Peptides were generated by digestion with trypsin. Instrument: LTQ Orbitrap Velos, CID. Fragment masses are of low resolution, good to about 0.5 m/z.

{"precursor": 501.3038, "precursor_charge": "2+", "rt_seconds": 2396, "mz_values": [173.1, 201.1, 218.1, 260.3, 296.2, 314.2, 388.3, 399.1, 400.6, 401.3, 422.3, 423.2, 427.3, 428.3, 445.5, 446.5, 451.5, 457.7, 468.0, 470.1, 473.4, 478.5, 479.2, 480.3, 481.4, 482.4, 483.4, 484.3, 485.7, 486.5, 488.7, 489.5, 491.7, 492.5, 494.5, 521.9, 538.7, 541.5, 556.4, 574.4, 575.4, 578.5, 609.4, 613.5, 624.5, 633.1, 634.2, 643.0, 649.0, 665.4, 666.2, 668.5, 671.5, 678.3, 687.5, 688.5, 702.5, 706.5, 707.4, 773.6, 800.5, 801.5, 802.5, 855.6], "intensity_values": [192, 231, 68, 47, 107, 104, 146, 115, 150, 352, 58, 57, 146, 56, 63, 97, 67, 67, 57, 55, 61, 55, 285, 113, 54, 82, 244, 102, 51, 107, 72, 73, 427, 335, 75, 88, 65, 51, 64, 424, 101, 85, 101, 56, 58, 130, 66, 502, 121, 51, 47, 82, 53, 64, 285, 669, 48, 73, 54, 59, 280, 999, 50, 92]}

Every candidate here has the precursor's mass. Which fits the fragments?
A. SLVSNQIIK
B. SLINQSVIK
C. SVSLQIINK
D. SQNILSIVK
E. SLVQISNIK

B = SLINQSVIK.

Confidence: high
What each peak is: y2 at 260.3, y5 at 574.4, y6 at 688.5, y7 at 801.5, y7(2+) at 401.3, b2 at 201.1, b3 at 314.2, b8 at 855.6, b3-H2O at 296.2, a2 at 173.1, y5 M+1 at 575.4, y7 M+1 at 802.5